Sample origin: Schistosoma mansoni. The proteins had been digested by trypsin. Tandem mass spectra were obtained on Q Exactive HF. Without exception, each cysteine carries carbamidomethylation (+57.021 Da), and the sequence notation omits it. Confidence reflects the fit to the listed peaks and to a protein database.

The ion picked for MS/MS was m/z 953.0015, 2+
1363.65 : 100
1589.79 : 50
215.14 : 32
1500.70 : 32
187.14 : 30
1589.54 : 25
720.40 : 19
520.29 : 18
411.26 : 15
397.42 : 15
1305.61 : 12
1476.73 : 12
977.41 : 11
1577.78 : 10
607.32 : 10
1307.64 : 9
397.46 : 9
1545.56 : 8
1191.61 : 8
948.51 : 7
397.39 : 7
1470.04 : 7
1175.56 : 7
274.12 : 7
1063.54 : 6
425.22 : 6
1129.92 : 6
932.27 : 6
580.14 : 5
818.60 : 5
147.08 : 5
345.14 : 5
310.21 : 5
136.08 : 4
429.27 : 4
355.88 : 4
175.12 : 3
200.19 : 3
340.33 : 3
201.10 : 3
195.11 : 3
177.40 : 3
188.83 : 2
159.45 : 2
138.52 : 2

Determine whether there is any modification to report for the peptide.
No, none.

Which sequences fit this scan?
1. TLITIGDQDIDLSPTFR	99%

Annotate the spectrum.
  175.12 y1
  187.14 a2
  215.14 b2
  310.21 b3-H2O
  411.26 b4-H2O
  429.27 b4
  520.29 y4
  607.32 y5
  720.40 y6
  948.51 y8
  1063.54 y9
  1191.61 y10
  1363.65 y12
  1476.73 y13
  1577.78 y14

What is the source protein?
Dynein heavy chain, cytoplasmic (A0A3Q0KQP0), residues 3755 to 3771; number of other genes with the same peptide: 1.

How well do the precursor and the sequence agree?
Computed m/z 953.0018, giving -0.3 ppm error.

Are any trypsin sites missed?
No.

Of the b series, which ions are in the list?
b2 and b4.